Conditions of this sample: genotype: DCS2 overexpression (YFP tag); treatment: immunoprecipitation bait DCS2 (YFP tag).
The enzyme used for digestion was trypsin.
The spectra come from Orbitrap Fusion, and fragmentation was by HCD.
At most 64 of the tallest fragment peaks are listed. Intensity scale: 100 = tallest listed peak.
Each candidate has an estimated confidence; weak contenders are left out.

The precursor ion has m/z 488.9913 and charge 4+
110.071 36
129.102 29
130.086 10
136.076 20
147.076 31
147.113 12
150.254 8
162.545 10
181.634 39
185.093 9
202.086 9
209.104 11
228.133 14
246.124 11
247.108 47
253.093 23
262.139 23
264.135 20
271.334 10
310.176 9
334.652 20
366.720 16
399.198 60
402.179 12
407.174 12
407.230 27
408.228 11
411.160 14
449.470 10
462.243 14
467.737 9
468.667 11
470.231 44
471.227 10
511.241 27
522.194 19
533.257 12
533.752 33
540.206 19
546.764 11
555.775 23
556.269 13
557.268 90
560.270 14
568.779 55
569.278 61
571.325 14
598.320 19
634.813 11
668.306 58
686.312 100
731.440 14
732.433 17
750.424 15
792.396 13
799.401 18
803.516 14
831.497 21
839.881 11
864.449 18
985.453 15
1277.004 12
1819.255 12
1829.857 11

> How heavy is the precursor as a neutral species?
1951.936 Da [(m/z − 1.00728) × 4].

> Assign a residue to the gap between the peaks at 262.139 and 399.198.
Taking the difference yields 137.059, in agreement with histidine (H), residue mass 137.059.

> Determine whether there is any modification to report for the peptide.
No.

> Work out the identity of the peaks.
147.113 (y1 +K); 262.139 (y2 +D); 399.198 (y3 +H); 470.231 (y4 +A); 557.268 (y5 +S); 686.312 (y6 +E); 799.401 (y7 +I); 985.453 (y9 +DA); 634.813 (y12 2+ +PSV); 129.102 (y1-H2O); 130.086 (y1-NH3); 334.652 (y6-H2O 2+); 402.179 (b4-H2O); 668.306 (b6-NH3); 533.257 (b10-H2O 2+); 533.752 (b10-NH3 2+); 568.779 (b11-H2O 2+); 569.278 (b11-NH3 2+); 264.135 (a2); 185.093 (PS internal); 209.104 (AH internal); 253.093 (HD internal); 411.160 (SAHD internal); 110.071 (imm H); 136.076 (imm Y)

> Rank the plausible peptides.
QYAGHKPSVDAIESAHDK (very strong, 99%)

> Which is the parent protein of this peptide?
Protein CHAPERONE-LIKE PROTEIN OF POR1, chloroplastic (C24_LOCUS15357, A0A5S9XJR6), residues 203 to 220 (shared; other genes: 4).

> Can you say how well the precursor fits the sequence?
Using the theoretical m/z of 488.9920, one obtains an error of -1.4 ppm.